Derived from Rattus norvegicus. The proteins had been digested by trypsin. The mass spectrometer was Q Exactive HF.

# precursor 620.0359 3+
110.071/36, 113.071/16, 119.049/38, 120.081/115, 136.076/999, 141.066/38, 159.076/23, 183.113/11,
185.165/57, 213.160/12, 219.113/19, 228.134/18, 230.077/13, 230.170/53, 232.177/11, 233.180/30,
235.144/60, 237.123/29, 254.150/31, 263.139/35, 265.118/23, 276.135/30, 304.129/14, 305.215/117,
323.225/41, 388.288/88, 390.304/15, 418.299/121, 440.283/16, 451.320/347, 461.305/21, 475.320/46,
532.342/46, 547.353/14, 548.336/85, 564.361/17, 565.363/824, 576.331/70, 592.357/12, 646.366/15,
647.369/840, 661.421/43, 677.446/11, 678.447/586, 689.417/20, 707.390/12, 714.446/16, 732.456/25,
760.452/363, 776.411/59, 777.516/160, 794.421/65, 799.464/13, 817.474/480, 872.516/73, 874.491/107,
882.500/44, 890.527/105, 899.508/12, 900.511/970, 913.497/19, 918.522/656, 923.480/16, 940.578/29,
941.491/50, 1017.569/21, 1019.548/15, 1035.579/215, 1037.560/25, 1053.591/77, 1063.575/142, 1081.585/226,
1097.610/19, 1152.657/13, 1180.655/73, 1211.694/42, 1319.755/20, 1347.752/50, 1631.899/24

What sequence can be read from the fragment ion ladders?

A neutral mass of 1857.086 Da follows from the precursor at m/z 620.0359 with charge 3+.

For the y series, read from the C-terminus and start from water plus a proton (19.018):
y1 451.320: +432.302 = K(+304.21)
y2 565.363: +114.043 = N
y3 678.447: +113.084 = L/I
y4 777.516: +99.069 = V
y5 940.578: +163.062 = Y
MH+ exceeds the last y ion by 917.52, corresponding to a gap that this step does not resolve

Series: b; read from: N-terminus; start: a proton (1.007):
b1 418.299: +417.292 = L/I with the terminal +304.21
b2 475.320: +57.021 = G
b3 532.342: +57.022 = G
b4 647.369: +115.027 = D
b5 760.452: +113.083 = L/I
b6 817.474: +57.022 = G
b7 918.522: +101.048 = T
b8 1081.585: +163.063 = Y
b9 1180.655: +99.070 = V
From the final b ion to the whole peptide (MH+ minus water): 659.43 = a gap that this step does not resolve

It matches [+304.2071]-LGGDLGTYVINK[+304.2071], which is 1857.086 Da by calculation. The masses do not tell L from I, so that choice is not read from the ladders.

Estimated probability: 99%
Annotated peaks: {"immonium Y": 136.076, "b7-H2O": 900.511, "b4": 647.369, "y2": 565.363, "b7": 918.522, "y3": 678.447, "b6": 817.474, "b5": 760.452, "y1": 451.320, "b8": 1081.585, "y4": 777.516, "b8-H2O": 1063.575, "b1": 418.299, "tag ion": 305.215, "a7": 890.527, "y2-NH3": 548.336, "a8": 1053.591, "b9": 1180.655, "int. YV-CO": 235.144, "int. VI-CO": 185.165, "b2": 475.320, "b3": 532.342, "y3-NH3": 661.421, "int. GT-H2O": 141.066, "int. YV": 263.139, "int. TY-CO": 237.123, "y5": 940.578, "a5": 732.456, "int. TY": 265.118, "int. GT": 159.076, "int. IN": 228.134, "a1": 390.304, "y2-H2O": 547.353, "a9": 1152.657, "b6-H2O": 799.464, "int. GGD": 230.077, "int. VI": 213.160}